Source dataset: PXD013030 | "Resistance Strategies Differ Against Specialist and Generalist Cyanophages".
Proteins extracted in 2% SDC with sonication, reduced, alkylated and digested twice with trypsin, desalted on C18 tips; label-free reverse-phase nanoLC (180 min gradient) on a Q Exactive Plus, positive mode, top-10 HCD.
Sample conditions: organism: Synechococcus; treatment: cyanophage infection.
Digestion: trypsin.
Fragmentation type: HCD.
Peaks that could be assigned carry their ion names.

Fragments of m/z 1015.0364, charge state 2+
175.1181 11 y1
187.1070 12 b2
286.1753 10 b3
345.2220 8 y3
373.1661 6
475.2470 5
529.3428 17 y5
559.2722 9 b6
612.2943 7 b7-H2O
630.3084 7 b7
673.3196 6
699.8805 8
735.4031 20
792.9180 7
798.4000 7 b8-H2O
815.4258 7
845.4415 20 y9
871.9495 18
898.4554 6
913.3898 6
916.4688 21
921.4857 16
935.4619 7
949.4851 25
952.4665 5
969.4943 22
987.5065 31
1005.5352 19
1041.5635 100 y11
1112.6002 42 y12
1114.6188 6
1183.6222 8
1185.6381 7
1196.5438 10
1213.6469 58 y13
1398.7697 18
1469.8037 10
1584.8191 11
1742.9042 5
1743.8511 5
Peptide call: SVVSADAK[+58.0055]TAPVGGSDLAGLR
Match probability: 0.75
Other possibilities: none close
Observed mass: 2028.058 Da